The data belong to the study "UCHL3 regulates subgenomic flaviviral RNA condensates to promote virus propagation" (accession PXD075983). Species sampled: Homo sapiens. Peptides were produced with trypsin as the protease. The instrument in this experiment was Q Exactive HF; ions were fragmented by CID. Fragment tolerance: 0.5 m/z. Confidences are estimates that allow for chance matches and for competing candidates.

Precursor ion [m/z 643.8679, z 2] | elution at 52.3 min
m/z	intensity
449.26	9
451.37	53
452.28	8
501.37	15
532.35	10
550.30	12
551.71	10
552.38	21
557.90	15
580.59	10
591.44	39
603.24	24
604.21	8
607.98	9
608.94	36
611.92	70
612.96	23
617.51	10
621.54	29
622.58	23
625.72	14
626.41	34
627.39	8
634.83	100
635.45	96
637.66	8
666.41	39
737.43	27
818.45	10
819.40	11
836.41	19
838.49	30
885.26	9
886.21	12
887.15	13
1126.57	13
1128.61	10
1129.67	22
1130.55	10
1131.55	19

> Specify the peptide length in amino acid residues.
Residues: 9.

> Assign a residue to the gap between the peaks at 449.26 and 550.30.
The gap is 101.04, which matches threonine (T), residue mass 101.05.

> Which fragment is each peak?
451.37 -> y1 | 552.38 -> y2 | 666.41 -> y3 | 737.43 -> y4 | 838.49 -> y5 | 501.37 -> y6^2 | 557.90 -> y7^2 | 449.26 -> b4 | 550.30 -> b5 | 836.41 -> b8 | 532.35 -> b5-18 | 603.24 -> b6-18 | 818.45 -> b8-18 | 819.40 -> b8-17 | 634.83 -> parent-18^2 | 452.28 -> y1+i | 604.21 -> b6-18+i

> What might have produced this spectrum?
TALYTANTK[TMTpro]
Confidence: confident, 99%
Other possibilities: none

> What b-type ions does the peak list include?
b4, b5 and b8.